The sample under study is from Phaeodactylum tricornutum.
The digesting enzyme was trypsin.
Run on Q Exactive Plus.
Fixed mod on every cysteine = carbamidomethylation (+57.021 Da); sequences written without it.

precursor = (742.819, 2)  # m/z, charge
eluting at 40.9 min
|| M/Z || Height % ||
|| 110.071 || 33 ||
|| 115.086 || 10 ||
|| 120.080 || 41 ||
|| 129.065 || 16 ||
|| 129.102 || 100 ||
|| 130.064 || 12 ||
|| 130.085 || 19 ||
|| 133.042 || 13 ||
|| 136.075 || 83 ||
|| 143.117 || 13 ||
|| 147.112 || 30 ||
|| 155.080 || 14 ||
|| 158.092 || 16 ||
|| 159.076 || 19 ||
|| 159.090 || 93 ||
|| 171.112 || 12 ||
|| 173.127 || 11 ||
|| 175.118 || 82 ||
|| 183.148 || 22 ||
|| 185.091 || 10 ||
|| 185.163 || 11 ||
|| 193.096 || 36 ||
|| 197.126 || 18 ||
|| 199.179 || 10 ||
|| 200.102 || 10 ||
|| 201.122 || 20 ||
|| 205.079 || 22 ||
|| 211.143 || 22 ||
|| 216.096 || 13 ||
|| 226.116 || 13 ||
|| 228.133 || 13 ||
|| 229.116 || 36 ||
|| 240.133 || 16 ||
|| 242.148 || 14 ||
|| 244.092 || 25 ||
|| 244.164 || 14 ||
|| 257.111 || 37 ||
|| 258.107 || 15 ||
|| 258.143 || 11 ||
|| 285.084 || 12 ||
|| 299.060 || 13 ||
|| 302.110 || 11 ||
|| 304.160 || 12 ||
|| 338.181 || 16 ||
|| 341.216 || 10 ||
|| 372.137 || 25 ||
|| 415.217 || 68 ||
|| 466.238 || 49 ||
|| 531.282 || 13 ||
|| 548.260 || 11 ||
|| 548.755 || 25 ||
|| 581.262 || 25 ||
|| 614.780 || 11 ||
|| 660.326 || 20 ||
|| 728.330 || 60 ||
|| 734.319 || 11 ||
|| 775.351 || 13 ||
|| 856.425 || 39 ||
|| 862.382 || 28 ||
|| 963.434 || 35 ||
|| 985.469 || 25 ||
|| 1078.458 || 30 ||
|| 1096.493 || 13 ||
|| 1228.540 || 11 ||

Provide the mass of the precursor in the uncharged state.
Applying (m/z − 1.00728) × 2 yields 1483.623 Da.

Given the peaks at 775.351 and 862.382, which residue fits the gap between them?
The gap amounts to 87.031; the matching residue is serine (S) at residue mass 87.032.

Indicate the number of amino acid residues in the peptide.
The peptide has 12 residues.

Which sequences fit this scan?
GYWDTSDENIER
How sure: confident, 99%
Other contenders: none

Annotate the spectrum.
| m/z | ion |
|---|---|
| 175.118 | y1 +R |
| 304.160 | y2 +E |
| 531.282 | y4 +NI |
| 660.326 | y5 +E |
| 775.351 | y6 +D |
| 862.382 | y7 +S |
| 963.434 | y8 +T |
| 1078.458 | y9 +D |
| 158.092 | y1-NH3 |
| 193.096 | a2 |
| 136.075 | imm. Y |
| 159.090 | imm. W |